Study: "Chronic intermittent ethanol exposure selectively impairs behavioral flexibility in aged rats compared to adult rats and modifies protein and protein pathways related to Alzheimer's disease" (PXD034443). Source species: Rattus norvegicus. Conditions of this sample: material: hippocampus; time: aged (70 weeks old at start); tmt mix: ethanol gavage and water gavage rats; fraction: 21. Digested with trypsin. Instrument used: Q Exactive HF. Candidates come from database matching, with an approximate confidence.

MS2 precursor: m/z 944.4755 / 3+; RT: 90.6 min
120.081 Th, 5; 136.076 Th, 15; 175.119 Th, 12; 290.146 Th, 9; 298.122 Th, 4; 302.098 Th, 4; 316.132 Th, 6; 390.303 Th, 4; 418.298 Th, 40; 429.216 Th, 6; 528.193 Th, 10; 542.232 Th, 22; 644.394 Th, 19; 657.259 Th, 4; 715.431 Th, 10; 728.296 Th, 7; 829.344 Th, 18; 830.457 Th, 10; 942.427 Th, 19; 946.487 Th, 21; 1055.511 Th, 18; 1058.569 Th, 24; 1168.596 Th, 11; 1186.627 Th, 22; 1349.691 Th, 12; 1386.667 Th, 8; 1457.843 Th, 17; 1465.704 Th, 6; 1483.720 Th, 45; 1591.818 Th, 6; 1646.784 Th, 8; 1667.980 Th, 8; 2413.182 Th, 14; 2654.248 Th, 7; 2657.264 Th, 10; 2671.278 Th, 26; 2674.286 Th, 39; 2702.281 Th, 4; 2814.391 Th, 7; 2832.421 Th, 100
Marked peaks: y_1 +R = 175.119 | y_13 = 1591.818 | b_20 = 2657.264 | F immonium = 120.081
Sequence: [+304.2071]-DFTSEQIDEILQNHTEIVFAR and a sodium ion in place of a proton (+21.982 Da), position not fixed by the fragments (0.25); alternatively [+304.2071]-LGC[+57.0215]GVGC[+57.0215]RLEYGVGSRLGC[+57.0215]GVGSR at M+1 (0.25); alternatively none of these (0.50)
The evidence is split between these peptides.